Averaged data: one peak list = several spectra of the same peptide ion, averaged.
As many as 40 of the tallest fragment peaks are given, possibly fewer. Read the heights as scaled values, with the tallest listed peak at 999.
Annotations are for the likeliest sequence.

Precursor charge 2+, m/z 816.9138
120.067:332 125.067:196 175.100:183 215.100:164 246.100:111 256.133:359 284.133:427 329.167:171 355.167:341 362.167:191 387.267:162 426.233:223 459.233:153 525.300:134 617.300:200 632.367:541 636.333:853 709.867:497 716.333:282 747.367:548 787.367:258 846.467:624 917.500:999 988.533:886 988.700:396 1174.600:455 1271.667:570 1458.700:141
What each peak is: 387.267 (y3 +LVR) | 632.367 (y5 +NM) | 747.367 (y6 +D) | 846.467 (y7 +V) | 917.500 (y8 +A) | 988.533 (y9 +A) | 1174.600 (y10 +W) | 1271.667 (y11 +P) | 636.333 (y11^2+) | 709.867 (y12^2+ +F) | 215.100 (b2 +VD) | 362.167 (b3 +F) | 459.233 (b4 +P) | 716.333 (b6 +WA) | 787.367 (b7 +A) | 1458.700 (b13)
Candidate: VDFPWAAVDNMLVR, probability 99%
Elemental formula: C75H113N19O20S
Matched intensity: 70%
Source protein: Neuronal growth regulator 1 (Negr1, Q9Z0J8)
Taxon: Rattus norvegicus
Residues whose order the peaks leave open: V1-D2, N10-M11, L12-V13

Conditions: Organism of origin: Rattus norvegicus. Ions fragmented via CID.